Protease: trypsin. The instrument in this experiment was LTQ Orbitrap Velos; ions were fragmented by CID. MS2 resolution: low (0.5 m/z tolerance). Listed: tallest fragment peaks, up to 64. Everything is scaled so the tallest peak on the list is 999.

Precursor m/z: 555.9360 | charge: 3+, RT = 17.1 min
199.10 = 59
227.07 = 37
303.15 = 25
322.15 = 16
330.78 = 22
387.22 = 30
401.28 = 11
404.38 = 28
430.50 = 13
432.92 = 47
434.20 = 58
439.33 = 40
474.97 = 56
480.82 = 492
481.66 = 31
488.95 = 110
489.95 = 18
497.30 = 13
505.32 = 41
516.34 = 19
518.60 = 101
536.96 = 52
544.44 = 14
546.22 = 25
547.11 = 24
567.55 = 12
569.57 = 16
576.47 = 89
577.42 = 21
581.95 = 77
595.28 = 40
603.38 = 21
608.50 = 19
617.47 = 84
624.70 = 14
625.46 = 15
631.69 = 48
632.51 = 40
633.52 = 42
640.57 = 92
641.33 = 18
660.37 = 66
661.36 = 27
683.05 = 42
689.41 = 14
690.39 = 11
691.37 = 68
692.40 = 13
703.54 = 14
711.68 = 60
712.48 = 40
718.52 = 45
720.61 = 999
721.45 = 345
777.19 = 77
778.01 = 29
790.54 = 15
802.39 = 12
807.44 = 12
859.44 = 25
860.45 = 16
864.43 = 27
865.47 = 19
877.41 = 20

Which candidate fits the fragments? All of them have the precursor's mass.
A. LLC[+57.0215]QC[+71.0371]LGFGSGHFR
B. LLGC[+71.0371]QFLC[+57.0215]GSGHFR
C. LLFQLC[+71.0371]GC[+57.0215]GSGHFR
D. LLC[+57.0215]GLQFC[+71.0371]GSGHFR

A, namely LLC[+57.0215]QC[+71.0371]LGFGSGHFR. Per candidate, the matched b and y ions number 19 for A, 9 for B, 10 for C and 10 for D.

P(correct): 0.90
Annotation:
603.38: y5
660.37: y6
404.38: y7^2
864.43: y8
432.92: y8^2
488.95: y9^2
576.47: y10^2
640.57: y11^2
720.61: y12^2
480.82: y12^3
518.60: y13^3
227.07: b2
387.22: b3
859.44: b7
199.10: a2
661.36: y6 isotope
860.45: b7 isotope
865.47: y8 isotope